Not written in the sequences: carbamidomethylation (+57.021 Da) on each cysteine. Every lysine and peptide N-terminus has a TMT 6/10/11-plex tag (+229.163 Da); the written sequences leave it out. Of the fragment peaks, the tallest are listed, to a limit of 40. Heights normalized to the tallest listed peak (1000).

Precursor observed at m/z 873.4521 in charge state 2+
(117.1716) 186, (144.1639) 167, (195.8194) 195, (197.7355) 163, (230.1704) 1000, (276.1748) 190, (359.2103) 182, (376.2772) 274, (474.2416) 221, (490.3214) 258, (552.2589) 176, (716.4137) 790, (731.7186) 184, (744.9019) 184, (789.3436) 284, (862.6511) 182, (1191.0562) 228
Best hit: EDEGEIQPENK
Est. probability: 99%
Lower-ranked matches: n/a
Mods: only the fixed ones | Chemical formula: C68[13C]8H122N16[15N]2O28 | Matched intensity: 62% | Backbone bonds with an ion: 6 of 10 | Protein: Shootin-1 (SHTN1, A0MZ66) | Species: Homo sapiens | Order not fixed by the main ion series: E3-E5, I6-Q7, P8-E9
Annotation: 230.17 cleaved tag, 359.21 b(1), 376.28 y(1), 474.24 b(2), 490.32 y(2), 716.41 y(4), 789.34 b(5)

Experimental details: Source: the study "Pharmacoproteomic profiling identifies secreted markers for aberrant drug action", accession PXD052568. This one is from Homo sapiens. The study profiled the effects of 46 drugs and 8 tool compounds with different levels of liver-injury concern on the secretome of HepaRG hepatocyte-like cells, using TMT-based proteomics. Intracellular thermal proteome profiling was used to link dysregulated mechanisms to extracellular markers. The proteins were cleaved with trypsin.